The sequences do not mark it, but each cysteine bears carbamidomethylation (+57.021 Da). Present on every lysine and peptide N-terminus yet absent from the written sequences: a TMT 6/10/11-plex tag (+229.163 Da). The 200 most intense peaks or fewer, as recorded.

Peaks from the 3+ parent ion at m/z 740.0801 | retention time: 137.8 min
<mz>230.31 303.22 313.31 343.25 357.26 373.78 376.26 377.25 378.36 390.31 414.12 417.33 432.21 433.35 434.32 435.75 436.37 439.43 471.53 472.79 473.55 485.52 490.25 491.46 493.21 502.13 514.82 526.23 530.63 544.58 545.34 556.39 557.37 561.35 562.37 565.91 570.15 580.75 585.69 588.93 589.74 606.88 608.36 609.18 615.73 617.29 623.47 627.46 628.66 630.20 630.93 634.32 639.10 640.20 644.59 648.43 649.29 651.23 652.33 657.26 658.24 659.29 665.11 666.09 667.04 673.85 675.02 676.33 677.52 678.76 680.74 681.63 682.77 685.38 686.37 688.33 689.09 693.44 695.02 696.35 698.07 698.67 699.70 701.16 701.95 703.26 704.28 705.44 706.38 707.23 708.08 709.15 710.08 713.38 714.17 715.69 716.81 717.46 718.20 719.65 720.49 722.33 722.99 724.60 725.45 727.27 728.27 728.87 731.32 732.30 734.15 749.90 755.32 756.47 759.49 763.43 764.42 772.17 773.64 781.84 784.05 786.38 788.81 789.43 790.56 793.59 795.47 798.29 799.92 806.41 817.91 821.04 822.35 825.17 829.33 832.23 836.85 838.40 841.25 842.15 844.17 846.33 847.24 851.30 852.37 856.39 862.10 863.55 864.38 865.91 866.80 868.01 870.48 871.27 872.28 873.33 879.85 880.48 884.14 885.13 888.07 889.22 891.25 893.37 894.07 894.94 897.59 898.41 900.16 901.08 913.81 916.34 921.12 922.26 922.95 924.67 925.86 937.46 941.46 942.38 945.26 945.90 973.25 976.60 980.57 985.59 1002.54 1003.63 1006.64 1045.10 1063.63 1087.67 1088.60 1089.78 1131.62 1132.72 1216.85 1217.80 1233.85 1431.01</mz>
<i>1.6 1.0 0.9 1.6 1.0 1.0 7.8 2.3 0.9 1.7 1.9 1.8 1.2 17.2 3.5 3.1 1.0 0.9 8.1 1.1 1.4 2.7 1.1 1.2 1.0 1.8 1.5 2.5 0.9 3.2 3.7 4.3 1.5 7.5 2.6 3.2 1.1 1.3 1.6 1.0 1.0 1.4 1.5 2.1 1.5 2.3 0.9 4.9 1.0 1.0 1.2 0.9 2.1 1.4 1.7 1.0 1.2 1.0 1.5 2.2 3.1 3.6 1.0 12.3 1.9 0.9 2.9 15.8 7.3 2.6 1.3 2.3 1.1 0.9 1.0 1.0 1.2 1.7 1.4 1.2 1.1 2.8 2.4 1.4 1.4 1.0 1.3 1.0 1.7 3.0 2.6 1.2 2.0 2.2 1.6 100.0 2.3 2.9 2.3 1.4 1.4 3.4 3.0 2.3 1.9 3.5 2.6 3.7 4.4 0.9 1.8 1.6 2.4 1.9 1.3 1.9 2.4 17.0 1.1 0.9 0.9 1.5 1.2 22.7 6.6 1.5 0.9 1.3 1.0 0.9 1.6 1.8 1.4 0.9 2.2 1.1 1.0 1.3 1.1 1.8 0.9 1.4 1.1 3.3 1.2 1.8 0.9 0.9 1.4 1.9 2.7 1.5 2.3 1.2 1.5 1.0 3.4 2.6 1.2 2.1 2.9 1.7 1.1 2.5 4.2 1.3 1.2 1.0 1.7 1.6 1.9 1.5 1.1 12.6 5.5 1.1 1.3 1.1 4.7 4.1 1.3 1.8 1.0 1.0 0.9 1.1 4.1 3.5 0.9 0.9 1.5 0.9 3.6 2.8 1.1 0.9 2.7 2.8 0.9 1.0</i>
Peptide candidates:
1. IAAAAQDAFQNVLDQGK | high
PTMs: only the fixed ones
Precursor error: +1.1 ppm
Bond coverage: 11 of 16
Protein's organism: Paratrimastix pyriformis
Termini: one end was not made by the enzyme
Order taken from the database: I1-A4, Q6-D7, N11-V12
Peak assignments:
m/z 376.26: y1
m/z 433.35: y2
m/z 561.35: y3
m/z 676.33: y4
m/z 789.43: y5
m/z 1002.54: y7
m/z 565.91: y8^2
m/z 675.02: y10^2
m/z 556.39: b4
m/z 627.46: b5
m/z 941.46: b8
m/z 471.53: b8^2
m/z 1088.60: b9
m/z 715.69: b12^2
m/z 772.17: b13^2
m/z 922.26: b16^2
m/z 666.09: b11^2 or y10-H2O^2
m/z 377.25: y1 13C
m/z 434.32: y2 13C
m/z 557.37: b4 13C
m/z 562.37: y3 13C
m/z 628.66: b5 13C
m/z 677.52: y4 13C
m/z 790.56: y5 13C
m/z 1089.78: b9 13C

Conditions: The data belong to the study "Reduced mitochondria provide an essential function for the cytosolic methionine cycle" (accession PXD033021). Organism: Paratrimastix pyriformis. Recorded for this sample: material: cells; tmt channels: differential centrifugation subcellular fractions (LOPIT). The protease used was trypsin. Fragment spectra were generated by CID and measured on Orbitrap Fusion. Fragment m/z values are accurate only to about 0.5.